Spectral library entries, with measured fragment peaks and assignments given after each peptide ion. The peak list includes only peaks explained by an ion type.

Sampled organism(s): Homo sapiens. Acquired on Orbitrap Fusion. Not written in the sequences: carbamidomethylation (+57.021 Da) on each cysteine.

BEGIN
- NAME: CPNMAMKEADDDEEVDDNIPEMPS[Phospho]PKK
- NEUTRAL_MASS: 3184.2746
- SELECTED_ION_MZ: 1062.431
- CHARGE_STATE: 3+
#m/z (Th)	Relative [%]	annotation
129.1004	9	y1-H2O
226.1523	6	internal PK
227.0999	12	internal PE
241.0790	6	internal EE-H2O
245.0740	7	internal DE
258.0878	6	b2
259.0892	7	internal EE
345.0989	7	internal DDN
358.1398	8	internal PEM
372.1281	17	b3
372.2550	12	y3
374.1157	6	internal DEE
448.2314	7	y8-H3PO4^2
497.2200	8	y8^2
503.1679	11	b4
538.3263	37	y5-H3PO4
574.2028	16	b5
636.3021	26	y5
669.3635	9	y6-H3PO4
689.7476	9	b12^2
705.2411	13	b6
754.2686	6	b13^2
767.3425	11	y6
809.7819	6	b14-H2O^2
810.2807	9	b14-NH3^2
818.7843	20	b14^2
833.3336	5	b7
868.3237	6	b15^2
895.4527	77	y8-H3PO4
925.8355	6	b16^2
962.3818	7	b8
975.4083	6	y8-H2O
983.3466	10	b17^2
993.4279	100	y8
1033.4261	9	b9
1040.3647	8	b18^2
1106.5012	6	y9
1148.4408	7	b10
1220.5435	7	y10
1263.4530	5	b11
1335.5707	5	y11
1352.6172	7	y12-H3PO4
1450.5914	6	y12
END
How sure: very high, 98%

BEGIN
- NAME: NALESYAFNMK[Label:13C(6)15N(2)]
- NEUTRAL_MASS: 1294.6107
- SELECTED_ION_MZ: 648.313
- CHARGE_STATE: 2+
#m/z (Th)	Relative [%]	annotation
120.0792	7	F immonium
136.0716	20	Y immonium
158.0903	100	a2
185.1273	8	internal AL
186.0846	56	b2
215.1376	21	internal LE-CO
243.1323	25	internal LE
281.1585	11	b3-H2O
282.1407	22	b3-NH3
286.1642	14	y2
299.1669	59	b3
383.1823	15	y3-NH3
400.2029	39	y3
547.2688	38	y4
618.3057	47	y5
781.3699	36	y6
868.3929	70	y7
979.4211	27	y8-H2O
997.4324	93	y8
1110.5160	60	y9
END
How sure: very high, 99%

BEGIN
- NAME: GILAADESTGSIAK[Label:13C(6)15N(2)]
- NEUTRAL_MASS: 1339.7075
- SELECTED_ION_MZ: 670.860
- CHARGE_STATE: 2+
#m/z (Th)	Relative [%]	annotation
137.1154	14	y1-H2O
143.0808	5	internal AA
143.1165	65	a2
155.1256	13	y1
157.1321	24	internal LA-CO
171.1111	38	b2
185.1265	28	internal LA
217.0830	6	internal ES
226.1617	19	y2
245.0748	6	internal DE
284.1942	78	b3
355.2303	22	b4
398.2697	13	a5
426.2766	11	b5
483.2948	15	y5
584.3410	17	y6
800.4102	34	y8
915.4371	70	b10
986.4702	95	y10
1057.5067	100	y11
1170.5933	25	y12
END
How sure: very high, 99%